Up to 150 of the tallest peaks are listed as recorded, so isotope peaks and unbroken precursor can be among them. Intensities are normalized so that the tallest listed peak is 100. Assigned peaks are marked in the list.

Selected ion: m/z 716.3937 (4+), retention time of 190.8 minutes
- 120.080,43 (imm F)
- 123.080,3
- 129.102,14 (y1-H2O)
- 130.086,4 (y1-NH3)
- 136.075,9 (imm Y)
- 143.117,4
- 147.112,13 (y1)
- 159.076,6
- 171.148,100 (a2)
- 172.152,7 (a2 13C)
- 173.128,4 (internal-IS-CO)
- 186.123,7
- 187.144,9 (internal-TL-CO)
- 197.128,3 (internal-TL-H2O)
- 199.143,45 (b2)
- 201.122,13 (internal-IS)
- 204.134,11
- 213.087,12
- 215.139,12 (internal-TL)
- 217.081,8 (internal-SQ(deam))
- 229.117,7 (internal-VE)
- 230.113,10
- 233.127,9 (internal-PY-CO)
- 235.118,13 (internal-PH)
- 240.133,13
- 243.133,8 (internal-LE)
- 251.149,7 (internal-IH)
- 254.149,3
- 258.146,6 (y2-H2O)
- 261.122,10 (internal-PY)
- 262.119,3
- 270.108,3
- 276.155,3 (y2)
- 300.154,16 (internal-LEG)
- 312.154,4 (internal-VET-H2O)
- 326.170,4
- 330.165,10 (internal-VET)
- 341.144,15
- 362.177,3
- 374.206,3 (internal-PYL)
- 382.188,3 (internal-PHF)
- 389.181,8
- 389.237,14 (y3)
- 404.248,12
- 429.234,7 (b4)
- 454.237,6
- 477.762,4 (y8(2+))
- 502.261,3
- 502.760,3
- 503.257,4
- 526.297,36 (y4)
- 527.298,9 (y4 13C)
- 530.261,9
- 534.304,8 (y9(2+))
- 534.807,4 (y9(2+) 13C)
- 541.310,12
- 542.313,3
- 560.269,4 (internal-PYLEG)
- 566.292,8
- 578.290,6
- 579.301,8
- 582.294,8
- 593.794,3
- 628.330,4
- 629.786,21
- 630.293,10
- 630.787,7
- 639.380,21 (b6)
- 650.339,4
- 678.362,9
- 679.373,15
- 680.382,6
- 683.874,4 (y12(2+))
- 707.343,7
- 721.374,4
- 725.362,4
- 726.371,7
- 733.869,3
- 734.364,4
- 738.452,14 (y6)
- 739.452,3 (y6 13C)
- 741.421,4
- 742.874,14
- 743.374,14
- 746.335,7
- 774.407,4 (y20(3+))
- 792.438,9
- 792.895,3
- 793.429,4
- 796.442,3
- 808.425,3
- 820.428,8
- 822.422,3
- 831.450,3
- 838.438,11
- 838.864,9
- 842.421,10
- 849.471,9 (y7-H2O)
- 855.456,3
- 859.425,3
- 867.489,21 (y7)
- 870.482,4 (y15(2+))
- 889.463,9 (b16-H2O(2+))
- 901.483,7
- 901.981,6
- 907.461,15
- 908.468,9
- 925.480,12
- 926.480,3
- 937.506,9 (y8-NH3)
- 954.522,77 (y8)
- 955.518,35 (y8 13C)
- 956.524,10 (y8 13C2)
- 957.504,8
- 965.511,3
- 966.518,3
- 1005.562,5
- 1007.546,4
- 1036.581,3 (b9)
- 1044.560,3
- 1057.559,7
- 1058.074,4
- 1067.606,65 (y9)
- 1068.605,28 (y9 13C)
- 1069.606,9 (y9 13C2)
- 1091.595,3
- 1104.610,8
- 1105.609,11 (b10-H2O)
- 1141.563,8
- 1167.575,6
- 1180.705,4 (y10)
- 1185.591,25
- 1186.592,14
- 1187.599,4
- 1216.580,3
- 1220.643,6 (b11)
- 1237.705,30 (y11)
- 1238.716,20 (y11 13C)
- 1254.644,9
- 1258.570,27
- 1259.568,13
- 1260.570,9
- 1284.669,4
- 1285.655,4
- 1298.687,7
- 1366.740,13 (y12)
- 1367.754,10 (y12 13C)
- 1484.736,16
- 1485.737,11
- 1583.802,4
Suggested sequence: VVETLPHFISPYLEGILSQ(deam)VIHLEK
Match probability: 99%
Mods: deamidation on Q19
Calculated mass: 2861.5579 Da
Mass error: -4.3 ppm
Share of listed intensity explained: 57%
Source protein: HEAT repeat-containing protein 1 (HEATR1, Q9H583)
Species: Homo sapiens
Measured neutral mass: 2861.546 Da
Order not shown by the fragments: E3-T4, H7-I9, Y12-L13, V20-I21

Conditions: The analysed material came from Homo sapiens. The sample: run type: fraction series; strain: HEK293; material: cells; dose: 1 mg peptide; fraction: 03. Digestion was done with trypsin. Dissociation method: HCD.